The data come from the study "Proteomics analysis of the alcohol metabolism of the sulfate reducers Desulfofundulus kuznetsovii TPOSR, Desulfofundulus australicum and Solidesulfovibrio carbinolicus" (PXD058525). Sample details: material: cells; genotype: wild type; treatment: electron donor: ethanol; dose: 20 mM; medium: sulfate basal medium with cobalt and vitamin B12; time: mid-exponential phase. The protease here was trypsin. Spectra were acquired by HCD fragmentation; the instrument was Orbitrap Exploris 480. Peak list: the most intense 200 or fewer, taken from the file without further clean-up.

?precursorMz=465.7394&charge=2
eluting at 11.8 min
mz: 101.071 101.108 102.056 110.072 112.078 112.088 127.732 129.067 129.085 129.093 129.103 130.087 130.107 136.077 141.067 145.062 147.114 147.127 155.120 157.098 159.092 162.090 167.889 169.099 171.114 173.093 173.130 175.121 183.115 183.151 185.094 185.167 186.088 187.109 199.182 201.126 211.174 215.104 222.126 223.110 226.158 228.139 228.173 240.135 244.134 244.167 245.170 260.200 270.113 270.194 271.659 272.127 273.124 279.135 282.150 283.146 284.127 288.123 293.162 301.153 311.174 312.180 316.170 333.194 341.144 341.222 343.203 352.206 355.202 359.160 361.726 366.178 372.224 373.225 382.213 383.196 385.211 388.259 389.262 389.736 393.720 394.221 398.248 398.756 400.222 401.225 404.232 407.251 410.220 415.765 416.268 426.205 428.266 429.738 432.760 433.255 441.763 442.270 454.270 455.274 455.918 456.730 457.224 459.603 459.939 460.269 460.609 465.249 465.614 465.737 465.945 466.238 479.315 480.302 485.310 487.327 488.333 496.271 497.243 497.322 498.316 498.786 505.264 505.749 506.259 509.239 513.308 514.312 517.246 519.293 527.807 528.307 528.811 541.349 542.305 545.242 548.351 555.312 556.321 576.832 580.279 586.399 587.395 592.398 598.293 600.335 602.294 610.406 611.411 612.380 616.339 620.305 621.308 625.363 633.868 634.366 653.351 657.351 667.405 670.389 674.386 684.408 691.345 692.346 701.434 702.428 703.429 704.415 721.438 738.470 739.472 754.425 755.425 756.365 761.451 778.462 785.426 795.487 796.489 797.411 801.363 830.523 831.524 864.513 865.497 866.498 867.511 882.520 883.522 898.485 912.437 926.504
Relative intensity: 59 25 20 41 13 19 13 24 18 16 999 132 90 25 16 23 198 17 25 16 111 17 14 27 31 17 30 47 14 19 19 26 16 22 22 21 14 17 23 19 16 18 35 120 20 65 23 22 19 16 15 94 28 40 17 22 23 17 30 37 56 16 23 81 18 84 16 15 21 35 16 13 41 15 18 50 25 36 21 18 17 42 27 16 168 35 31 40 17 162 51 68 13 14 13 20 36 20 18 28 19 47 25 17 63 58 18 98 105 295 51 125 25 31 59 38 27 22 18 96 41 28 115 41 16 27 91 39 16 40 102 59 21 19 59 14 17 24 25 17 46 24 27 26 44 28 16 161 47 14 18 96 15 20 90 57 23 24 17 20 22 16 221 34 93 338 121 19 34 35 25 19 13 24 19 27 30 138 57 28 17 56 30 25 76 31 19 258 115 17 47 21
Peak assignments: 147.114 is y1 +K, 333.194 is y2 +W, 404.232 is y3 +A, 620.305 is y5 +DT, 691.345 is y6 +A, 410.220 is y7²⁺ +K, 240.135 is b2 +[-17.0265]-QK, 311.174 is b3 +A, 426.205 is b4 +D, 598.293 is b6 +TA, 129.103 is y1-H2O, 130.087 is y1-NH3, 316.170 is y2-NH3, 602.294 is y5-H2O, 222.126 is b2-H2O, 223.110 is b2-NH3, 293.162 is b3-H2O, 509.239 is b5-H2O, 580.279 is b6-H2O, 456.730 is parent-H2O²⁺, 457.224 is parent-NH3²⁺, 465.737 is parent²⁺, 270.113 is internal ADT-H2O, 288.123 is internal ADT, 359.160 is internal ADTA, 101.071 is imm Q, 101.108 is imm K, 159.092 is imm W, 130.107 is y1-H2O 13C, 312.180 is b3 13C, 466.238 is parent²⁺ 13C, 621.308 is y5 13C, 692.346 is y6 13C
Ranking:
1. [-17.0265]-QKADTAWK (near certain, 99%)
Formula: C42H63N11O13
Monoisotopic mass: 929.4607 Da
Backbone bonds with an ion: 7 of 7
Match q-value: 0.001
Protein match: Calcium-binding protein (C3Y92_19120, A0A4P6HQY9)
Location: 64-71
Precursor neutral mass: 929.464 Da
Apparently also in the isolation window: KGDVISGQIRPPK (3+, m/z 465.61): 244.167 is y2, 301.153 is b3, 341.222 is y3, 400.222 is b4, 497.322 is y4, 513.308 is b5, 600.335 is b6, 610.406 is y5, 738.470 is y6, 795.487 is y7, 882.520 is y8